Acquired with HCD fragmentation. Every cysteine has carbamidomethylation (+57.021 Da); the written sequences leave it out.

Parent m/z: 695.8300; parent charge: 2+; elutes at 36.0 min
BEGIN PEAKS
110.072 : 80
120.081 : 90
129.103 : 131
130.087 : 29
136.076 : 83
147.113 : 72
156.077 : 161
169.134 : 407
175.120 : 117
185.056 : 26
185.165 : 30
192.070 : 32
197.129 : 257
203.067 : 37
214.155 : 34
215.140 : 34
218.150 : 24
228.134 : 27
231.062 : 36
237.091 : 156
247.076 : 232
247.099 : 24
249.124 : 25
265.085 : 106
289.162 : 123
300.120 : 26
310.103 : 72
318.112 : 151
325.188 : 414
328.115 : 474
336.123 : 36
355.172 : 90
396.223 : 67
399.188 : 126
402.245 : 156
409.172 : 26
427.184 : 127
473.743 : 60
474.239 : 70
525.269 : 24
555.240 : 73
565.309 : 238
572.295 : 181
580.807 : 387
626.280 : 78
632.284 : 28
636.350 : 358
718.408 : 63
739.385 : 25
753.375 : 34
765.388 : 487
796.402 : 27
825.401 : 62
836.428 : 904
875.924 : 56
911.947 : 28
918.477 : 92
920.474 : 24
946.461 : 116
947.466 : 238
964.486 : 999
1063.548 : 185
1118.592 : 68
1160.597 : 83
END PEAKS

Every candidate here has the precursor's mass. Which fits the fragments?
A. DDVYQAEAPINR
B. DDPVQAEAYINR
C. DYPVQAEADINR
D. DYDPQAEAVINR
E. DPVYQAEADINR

Option: B; peptide: DDPVQAEAYINR.

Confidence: 99%
Annotation:
- 136.076: immonium Y
- 169.134: PV-CO internal
- 175.120: y(1)
- 197.129: PV internal
- 203.067: a(2)
- 228.134: VQ internal
- 231.062: b(2)
- 289.162: y(2)
- 300.120: a(3)
- 310.103: b(3)-H2O
- 325.188: PVQ internal
- 328.115: b(3)
- 396.223: PVQA internal
- 399.188: a(4)
- 402.245: y(3)
- 409.172: b(4)-H2O
- 427.184: b(4)
- 473.743: y(8)-H2O^2
- 474.239: y(8)-NH3^2
- 525.269: PVQAE internal
- 555.240: b(5)
- 565.309: y(4)
- 572.295: y(10)-NH3^2
- 580.807: y(10)^2
- 626.280: b(6)
- 636.350: y(5)
- 765.388: y(6)
- 836.428: y(7)
- 947.466: y(8)-NH3
- 964.486: y(8)
- 1063.548: y(9)
- 1160.597: y(10)